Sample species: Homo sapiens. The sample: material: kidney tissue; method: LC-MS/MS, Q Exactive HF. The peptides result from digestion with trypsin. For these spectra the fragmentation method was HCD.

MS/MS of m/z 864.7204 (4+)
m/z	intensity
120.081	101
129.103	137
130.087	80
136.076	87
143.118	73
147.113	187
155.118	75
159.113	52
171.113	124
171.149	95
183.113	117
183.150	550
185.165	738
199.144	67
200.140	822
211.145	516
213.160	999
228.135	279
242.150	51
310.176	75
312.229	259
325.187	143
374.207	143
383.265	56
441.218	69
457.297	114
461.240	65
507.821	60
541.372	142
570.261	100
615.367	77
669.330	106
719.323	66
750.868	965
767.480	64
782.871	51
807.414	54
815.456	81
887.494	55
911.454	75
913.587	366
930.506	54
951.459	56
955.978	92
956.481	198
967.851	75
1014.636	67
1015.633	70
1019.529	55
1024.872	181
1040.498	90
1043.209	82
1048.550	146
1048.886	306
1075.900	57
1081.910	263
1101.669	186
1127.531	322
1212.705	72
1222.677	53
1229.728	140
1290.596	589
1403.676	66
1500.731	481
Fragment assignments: 147.113 -> y1 | 541.372 -> y5 | 913.587 -> y8 | 457.297 -> y8^2+ | 1014.636 -> y9 | 507.821 -> y9^2+ | 1101.669 -> y10 | 1229.728 -> y11 | 615.367 -> y11^2+ | 1222.677 -> y22^2+ | 815.456 -> y22^3+ | 967.851 -> y26^3+ | 1024.872 -> y28^3+ | 1048.550 -> y29^3+ | 213.160 -> b2 | 312.229 -> b3 | 383.265 -> b4 | 129.103 -> y1-H2O | 130.087 -> y1-NH3 | 1212.705 -> y11-NH3 | 185.165 -> a2 | 228.135 -> int. VAG | 120.081 -> imm. F | 1015.633 -> y9 13C | 1048.886 -> y29^3+ 13C
Best candidate: IVVAGNNEDVSFSRPADLDLIQSTPFKPLALK as its M+1 isotope
Certainty: good
Competing matches: none in contention
PTMs: none; Order taken from the database: I1-V2, G5-N6, N7-V10, S11-I21, P25-K27, P28-L31